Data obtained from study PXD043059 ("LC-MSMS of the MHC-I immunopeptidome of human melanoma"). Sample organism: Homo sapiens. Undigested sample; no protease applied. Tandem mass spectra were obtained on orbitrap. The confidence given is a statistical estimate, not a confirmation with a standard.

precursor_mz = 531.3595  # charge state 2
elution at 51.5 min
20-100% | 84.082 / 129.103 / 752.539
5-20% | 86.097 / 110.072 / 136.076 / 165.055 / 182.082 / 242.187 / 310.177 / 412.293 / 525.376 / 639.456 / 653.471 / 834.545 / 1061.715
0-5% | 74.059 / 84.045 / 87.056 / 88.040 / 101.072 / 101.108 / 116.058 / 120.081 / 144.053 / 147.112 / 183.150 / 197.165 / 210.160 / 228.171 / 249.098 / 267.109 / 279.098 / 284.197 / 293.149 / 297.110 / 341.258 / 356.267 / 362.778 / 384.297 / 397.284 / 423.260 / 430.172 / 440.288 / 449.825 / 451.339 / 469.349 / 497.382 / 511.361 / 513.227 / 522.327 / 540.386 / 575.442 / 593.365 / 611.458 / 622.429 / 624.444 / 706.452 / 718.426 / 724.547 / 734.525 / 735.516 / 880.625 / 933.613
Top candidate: KVKLAVLKY
Estimated probability: 0.99
Precursor error: +3.4 ppm | Share of listed intensity explained: 52% | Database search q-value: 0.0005 | Species: Homo sapiens | Order taken from the database: none
What each peak is: 84.082 -> immonium K-NH3; 752.539 -> b7; 136.076 -> immonium Y; 86.097 -> immonium L/I; 310.177 -> y2; 639.456 -> b6; 182.082 -> y1; 834.545 -> y7; 1061.715 -> prec; 412.293 -> VKLA internal; 284.197 -> LAV internal; 724.547 -> a7; 933.613 -> y8; 228.171 -> b2; 101.108 -> a1; 735.516 -> b7-NH3; 540.386 -> b5; 356.267 -> b3; 469.349 -> b4; 593.365 -> y5; 880.625 -> b8; 293.149 -> y2-NH3; 397.284 -> LAVL internal; 423.260 -> y3; 451.339 -> b4-H2O; 706.452 -> y6; 622.429 -> b6-NH3; 522.327 -> y4; 734.525 -> b7-H2O; 210.160 -> b2-H2O; 341.258 -> VKL internal; 611.458 -> a6